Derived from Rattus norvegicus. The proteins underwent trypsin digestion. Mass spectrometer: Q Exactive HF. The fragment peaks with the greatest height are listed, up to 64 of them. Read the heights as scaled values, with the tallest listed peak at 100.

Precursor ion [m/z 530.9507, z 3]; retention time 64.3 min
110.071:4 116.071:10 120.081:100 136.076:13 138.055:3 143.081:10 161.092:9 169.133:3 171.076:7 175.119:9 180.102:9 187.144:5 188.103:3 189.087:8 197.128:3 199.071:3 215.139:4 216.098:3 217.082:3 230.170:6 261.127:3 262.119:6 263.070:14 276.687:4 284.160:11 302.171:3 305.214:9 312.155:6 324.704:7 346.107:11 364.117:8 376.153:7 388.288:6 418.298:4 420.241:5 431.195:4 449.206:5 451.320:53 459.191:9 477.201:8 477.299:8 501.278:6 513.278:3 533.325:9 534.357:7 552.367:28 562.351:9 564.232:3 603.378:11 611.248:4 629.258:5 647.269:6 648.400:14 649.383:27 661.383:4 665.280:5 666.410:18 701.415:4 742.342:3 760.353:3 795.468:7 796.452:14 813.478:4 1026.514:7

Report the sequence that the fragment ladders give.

The precursor has m/z 530.9507 and charge 3+, which gives a neutral mass of 1589.830 Da.

Reading the y ions from the C-terminus, with water plus a proton (19.018) as the start:
y1 451.320: +432.302 = K(+304.21)
y2 552.367: +101.047 = T
y3 666.410: +114.043 = N
y4 813.478: +147.068 = F
From: last y ion; to: whole peptide (MH+); difference: 777.36 = a gap, left open

Stepping through the b ions from the N-terminus, beginning from a proton (1.007):
b2 189.087: +188.080 = possibly G + M, or S + T (order not shown)
b3 302.171: +113.084 = L/I
b4 449.206: +147.035 = M(+15.99)
b5 564.232: +115.026 = D
b6 665.280: +101.048 = T

Given the precursor mass, the b ion at 665.280 and the y ion at 813.478 break bonds that are 113.09 apart: L/I

These singly charged ions give only part of the sequence: {188.080}LM[Oxidation]DTLFNTK[TMTpro]. Read L as L or I.

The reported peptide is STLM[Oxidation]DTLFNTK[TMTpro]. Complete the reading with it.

The gap of 188.080 is ST, calculated 188.080.
Its calculated mass is 1589.830 Da, and the precursor gives 1589.830.

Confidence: near certain
Ions assigned:
- 120.081: Imm-F
- 161.092: a_2
- 171.076: b_2-18
- 187.144: TL-28 internal
- 188.103: NT-28 internal
- 189.087: b_2
- 197.128: TL-18 internal
- 199.071: DT-18 internal
- 215.139: TL internal
- 216.098: NT internal
- 217.082: DT internal
- 261.127: LM[Oxidation] internal
- 262.119: FN internal
- 263.070: M[Oxidation]D internal
- 276.687: y_2^2
- 284.160: b_3-18
- 302.171: b_3
- 305.214: tag ion
- 324.704: y_3-18^2
- 346.107: M[Oxidation]DT-18 internal
- 364.117: M[Oxidation]DT internal
- 376.153: LM[Oxidation]D internal
- 431.195: b_4-18
- 449.206: b_4
- 451.320: y_1
- 477.201: TLM[Oxidation]D internal
- 534.357: y_2-18
- 552.367: y_2
- 564.232: b_5
- 647.269: b_6-18
- 648.400: y_3-18
- 649.383: y_3-17
- 665.280: b_6
- 666.410: y_3
- 760.353: b_7-18
- 795.468: y_4-18
- 796.452: y_4-17
- 813.478: y_4